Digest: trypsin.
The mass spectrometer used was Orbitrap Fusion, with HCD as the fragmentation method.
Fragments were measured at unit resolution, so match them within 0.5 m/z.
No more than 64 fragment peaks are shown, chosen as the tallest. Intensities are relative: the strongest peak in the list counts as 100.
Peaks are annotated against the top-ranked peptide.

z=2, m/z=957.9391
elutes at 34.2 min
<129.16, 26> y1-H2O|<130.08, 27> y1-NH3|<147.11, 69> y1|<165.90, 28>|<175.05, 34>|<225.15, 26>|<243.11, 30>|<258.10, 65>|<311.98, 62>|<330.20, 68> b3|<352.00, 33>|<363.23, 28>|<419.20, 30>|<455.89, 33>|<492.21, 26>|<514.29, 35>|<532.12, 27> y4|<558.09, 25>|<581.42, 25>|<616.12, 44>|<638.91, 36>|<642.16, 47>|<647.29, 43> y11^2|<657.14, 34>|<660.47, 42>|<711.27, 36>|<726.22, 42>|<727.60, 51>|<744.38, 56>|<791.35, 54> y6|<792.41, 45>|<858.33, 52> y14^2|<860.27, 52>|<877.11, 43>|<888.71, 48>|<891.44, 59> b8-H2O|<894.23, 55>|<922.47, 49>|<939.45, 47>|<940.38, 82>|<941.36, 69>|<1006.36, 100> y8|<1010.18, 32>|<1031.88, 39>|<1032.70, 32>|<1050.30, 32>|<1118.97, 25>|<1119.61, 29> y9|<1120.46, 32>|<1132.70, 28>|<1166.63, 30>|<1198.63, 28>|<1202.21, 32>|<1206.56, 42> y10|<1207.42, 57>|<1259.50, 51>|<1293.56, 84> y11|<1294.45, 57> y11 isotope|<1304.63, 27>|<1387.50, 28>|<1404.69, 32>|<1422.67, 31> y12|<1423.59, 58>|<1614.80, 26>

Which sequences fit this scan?
LSEYESSINTMQQEQK, 99%

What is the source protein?
CAP-Gly domain-containing linker protein 1 isoform X1 (clip1.S, A0A8J1M4S7), residues 1129 to 1144; the same sequence is also encoded elsewhere (other genes: 2).

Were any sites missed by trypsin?
None.